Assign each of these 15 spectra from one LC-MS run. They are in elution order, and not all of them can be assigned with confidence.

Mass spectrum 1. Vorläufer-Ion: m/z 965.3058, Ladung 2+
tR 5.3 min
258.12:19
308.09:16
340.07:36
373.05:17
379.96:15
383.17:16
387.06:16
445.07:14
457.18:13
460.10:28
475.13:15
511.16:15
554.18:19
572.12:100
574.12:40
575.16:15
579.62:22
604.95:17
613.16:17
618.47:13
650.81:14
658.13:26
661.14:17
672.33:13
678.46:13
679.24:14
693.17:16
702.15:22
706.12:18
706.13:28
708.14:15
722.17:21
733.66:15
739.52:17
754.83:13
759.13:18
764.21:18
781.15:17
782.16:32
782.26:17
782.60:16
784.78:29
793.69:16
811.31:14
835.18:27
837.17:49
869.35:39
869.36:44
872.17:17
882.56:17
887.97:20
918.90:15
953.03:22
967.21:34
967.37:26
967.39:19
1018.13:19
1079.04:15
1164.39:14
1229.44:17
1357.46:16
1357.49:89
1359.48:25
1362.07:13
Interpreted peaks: nothing assigned
Interpretation: unidentified

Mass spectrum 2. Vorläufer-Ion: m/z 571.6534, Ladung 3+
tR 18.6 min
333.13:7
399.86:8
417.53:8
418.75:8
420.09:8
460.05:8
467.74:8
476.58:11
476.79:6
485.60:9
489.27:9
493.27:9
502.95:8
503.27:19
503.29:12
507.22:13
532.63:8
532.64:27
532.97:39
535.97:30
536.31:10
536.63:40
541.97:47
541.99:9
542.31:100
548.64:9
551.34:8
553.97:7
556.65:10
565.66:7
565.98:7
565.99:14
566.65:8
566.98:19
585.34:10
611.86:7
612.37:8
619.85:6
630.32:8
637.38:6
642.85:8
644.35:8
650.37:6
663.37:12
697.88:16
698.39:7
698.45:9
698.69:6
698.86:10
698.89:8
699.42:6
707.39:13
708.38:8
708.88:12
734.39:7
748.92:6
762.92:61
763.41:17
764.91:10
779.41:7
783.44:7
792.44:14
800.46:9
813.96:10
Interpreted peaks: nothing assigned
Interpretation: no confident match

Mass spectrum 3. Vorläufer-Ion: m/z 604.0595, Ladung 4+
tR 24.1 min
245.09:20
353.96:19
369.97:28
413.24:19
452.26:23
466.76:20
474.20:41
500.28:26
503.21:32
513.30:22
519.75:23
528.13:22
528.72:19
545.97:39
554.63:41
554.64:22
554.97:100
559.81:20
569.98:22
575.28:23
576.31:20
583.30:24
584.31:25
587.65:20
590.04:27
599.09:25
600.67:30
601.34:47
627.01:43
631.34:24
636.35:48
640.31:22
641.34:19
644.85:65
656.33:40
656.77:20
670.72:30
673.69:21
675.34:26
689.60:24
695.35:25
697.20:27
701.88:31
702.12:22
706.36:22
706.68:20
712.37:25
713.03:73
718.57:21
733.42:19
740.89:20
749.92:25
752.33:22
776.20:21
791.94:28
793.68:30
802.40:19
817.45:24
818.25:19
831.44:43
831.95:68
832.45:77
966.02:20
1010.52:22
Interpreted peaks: b14^3 at 500.28, b15^3 at 554.63, b11^2 at 576.31, b12-17^2 at 636.35, b12^2 at 644.85, b19^3 at 712.37, b14^2 at 749.92, y6 at 752.33, b15^2 at 831.44, b15^2 isotope at 831.95, b15^2 2nd isotope at 832.45, b18^2 at 1010.52
Interpretation: VDGKRVPRDAGHPLYPFNDPY (85%); something else (15%)
Molecular formula: C110H161N31O31 | Matched intensity: 25%

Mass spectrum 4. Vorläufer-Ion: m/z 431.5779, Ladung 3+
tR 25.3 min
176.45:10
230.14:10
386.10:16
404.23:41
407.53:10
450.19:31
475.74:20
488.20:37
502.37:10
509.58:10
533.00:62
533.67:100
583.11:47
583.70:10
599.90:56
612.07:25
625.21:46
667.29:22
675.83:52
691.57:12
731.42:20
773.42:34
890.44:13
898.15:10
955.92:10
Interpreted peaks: nothing assigned
Interpretation: unassigned

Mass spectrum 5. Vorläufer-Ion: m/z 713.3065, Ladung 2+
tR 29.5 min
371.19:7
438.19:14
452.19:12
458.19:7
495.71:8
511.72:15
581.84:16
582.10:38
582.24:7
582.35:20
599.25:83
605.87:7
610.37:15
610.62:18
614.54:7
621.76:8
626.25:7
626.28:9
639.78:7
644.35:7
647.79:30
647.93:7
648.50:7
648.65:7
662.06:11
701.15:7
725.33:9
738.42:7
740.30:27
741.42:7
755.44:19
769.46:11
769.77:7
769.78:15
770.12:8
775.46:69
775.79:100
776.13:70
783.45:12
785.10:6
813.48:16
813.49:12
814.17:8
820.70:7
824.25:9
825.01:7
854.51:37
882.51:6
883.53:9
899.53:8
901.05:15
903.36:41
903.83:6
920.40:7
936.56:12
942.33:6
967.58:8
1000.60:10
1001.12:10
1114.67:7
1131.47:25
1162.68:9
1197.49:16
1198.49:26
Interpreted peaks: y3 at 458.19, y9^2 at 599.25, b10^2 at 639.78, b6 at 725.33, b9 at 1131.47, y9 at 1197.49
Interpretation: LDPDFHENYFE (65%); something else (35%)

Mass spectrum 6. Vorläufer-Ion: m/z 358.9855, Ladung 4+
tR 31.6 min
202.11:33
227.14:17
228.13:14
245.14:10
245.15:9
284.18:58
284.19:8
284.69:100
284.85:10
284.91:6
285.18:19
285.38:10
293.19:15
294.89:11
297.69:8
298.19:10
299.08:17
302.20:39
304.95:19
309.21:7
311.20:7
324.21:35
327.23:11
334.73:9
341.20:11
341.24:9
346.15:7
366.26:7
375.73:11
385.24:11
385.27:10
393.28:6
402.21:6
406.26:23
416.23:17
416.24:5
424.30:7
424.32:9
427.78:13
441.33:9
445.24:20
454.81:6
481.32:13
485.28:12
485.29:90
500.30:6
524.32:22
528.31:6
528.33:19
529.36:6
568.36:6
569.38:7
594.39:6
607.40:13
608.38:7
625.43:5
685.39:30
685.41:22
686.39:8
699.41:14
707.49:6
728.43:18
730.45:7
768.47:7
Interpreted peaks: nothing assigned
Interpretation: no reliable match

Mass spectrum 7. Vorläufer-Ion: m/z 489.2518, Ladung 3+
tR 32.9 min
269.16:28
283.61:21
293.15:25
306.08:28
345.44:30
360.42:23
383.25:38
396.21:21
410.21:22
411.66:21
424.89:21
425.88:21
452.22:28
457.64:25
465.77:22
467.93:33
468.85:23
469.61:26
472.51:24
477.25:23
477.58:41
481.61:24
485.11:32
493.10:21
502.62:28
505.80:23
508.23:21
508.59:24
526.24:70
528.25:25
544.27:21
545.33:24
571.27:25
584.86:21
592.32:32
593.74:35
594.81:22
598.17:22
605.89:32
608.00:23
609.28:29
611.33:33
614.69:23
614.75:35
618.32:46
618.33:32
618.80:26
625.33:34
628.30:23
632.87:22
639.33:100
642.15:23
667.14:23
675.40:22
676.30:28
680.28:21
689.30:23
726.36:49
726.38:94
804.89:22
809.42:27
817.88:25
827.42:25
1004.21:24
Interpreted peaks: y2 at 269.16, b5-18 at 508.23, b5 at 526.24, y5 at 625.33, b6 at 639.33, y6 at 726.38, y7-18 at 809.42, y7 at 827.42
Interpretation: GHPSFLTTQDIHL (90%)
Molecular formula: C66H100N18O20 | Matched intensity: 21%

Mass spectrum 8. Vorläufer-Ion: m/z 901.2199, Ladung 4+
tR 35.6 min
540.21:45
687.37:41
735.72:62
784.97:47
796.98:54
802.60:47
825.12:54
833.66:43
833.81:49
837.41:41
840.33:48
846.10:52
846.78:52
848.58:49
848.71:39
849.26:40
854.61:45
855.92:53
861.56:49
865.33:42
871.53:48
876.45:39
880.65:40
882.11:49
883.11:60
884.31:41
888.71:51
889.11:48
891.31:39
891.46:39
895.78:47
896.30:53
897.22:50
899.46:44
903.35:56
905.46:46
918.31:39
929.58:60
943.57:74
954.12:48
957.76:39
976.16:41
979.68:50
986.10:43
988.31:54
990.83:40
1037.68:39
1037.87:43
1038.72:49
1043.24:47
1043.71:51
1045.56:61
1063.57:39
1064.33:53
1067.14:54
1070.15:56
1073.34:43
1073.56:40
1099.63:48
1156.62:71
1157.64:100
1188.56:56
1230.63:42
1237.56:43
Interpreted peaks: nothing assigned
Interpretation: not identified

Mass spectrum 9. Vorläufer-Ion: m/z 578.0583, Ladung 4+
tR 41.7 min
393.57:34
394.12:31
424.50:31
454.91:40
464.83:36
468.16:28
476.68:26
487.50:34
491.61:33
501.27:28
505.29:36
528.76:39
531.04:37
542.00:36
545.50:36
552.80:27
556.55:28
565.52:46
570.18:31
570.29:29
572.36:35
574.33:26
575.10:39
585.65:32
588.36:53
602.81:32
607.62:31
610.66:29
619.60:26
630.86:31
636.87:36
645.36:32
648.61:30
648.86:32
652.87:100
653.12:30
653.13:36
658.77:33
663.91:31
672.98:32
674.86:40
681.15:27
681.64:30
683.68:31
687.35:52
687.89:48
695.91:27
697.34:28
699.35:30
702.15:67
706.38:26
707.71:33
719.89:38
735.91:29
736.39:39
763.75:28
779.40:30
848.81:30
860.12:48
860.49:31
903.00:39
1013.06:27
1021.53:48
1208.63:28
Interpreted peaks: nothing assigned
Interpretation: no peptide assigned

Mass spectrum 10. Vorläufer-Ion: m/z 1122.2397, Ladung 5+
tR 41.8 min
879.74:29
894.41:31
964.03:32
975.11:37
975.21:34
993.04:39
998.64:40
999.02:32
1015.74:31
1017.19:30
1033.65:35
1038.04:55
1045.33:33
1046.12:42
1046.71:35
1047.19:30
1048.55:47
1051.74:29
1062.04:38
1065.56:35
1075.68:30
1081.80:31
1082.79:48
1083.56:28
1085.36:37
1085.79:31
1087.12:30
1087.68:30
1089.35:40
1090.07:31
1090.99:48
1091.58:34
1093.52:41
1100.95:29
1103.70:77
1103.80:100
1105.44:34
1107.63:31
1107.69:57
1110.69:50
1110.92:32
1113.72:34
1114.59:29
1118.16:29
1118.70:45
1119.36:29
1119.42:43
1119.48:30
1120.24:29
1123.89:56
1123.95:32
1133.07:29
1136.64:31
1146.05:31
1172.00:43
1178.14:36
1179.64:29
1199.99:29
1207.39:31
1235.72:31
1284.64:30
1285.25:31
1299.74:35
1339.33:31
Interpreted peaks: nothing assigned
Interpretation: not identified

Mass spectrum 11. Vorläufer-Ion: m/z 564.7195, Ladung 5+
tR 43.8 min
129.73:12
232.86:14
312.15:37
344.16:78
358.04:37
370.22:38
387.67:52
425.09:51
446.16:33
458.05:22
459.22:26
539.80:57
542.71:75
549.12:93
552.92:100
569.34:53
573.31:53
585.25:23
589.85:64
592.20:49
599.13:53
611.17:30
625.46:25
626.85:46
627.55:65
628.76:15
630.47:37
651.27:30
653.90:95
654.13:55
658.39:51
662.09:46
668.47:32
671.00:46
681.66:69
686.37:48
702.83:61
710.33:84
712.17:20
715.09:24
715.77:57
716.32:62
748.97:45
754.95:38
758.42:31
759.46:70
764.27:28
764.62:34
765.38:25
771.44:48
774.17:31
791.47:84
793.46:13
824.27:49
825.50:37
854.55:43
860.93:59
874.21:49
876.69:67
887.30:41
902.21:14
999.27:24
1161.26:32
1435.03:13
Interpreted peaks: nothing assigned
Interpretation: not identified

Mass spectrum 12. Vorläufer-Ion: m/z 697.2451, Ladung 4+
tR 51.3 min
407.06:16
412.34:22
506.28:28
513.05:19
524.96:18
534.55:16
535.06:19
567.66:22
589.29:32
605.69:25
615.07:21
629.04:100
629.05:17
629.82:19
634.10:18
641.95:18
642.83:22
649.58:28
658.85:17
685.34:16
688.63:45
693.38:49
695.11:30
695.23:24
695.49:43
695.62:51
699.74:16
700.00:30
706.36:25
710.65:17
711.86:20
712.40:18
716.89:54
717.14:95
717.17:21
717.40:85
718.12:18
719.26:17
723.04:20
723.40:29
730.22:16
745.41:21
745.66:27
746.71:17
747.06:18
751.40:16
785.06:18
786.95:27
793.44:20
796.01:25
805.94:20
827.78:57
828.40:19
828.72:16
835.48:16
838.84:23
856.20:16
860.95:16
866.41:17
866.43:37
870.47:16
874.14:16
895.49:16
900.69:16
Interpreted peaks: nothing assigned
Interpretation: not identified

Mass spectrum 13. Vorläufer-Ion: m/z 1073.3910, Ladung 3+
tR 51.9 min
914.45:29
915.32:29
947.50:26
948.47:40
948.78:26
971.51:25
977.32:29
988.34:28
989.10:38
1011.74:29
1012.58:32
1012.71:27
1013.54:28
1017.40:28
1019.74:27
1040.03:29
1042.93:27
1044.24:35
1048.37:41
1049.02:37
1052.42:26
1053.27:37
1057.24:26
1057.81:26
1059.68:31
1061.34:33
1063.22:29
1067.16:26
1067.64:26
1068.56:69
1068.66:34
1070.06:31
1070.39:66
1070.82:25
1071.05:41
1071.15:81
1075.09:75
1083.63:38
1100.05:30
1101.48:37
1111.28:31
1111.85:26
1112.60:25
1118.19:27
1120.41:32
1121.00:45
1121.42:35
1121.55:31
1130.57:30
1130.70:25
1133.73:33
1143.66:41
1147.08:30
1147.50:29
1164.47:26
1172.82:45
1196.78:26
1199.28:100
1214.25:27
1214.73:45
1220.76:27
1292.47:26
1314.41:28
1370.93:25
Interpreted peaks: nothing assigned
Interpretation: unknown

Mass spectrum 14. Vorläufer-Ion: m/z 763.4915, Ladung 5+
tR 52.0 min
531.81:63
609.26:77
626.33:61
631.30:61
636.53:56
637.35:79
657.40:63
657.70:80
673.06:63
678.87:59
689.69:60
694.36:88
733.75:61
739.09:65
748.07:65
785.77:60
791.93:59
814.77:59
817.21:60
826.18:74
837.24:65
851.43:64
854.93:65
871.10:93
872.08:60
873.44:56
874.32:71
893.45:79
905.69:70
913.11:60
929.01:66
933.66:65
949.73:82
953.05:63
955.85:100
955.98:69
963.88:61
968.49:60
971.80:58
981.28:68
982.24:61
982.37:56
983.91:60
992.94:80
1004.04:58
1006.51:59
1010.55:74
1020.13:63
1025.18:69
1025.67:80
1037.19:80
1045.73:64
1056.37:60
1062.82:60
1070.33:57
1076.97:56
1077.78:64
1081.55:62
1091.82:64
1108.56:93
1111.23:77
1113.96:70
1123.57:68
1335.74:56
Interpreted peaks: nothing assigned
Interpretation: no confident match

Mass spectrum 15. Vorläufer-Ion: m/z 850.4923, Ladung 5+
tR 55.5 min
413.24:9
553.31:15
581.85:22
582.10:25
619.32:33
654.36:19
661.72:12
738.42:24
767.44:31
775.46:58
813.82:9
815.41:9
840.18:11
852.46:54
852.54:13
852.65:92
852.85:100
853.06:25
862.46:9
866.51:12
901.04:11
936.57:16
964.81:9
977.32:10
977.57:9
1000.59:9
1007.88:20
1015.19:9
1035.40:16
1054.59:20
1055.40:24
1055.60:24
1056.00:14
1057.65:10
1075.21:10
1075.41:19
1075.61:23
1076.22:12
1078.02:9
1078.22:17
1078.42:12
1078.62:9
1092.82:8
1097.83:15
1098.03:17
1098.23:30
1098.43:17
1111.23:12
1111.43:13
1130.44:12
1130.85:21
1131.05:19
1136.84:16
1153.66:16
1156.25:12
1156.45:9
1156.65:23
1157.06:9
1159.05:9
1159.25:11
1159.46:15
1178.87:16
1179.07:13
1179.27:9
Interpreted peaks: nothing assigned
Interpretation: not identified

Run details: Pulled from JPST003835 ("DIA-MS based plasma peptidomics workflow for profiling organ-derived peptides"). Sampled organism(s): Mus musculus. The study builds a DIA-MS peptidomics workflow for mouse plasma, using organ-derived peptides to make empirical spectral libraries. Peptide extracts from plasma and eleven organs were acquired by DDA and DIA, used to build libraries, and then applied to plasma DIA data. Experimental condition: material: liver; extract: endogenous peptide extract. These peptides were analyzed without prior protease digestion. Which instrument? timsTOF HT.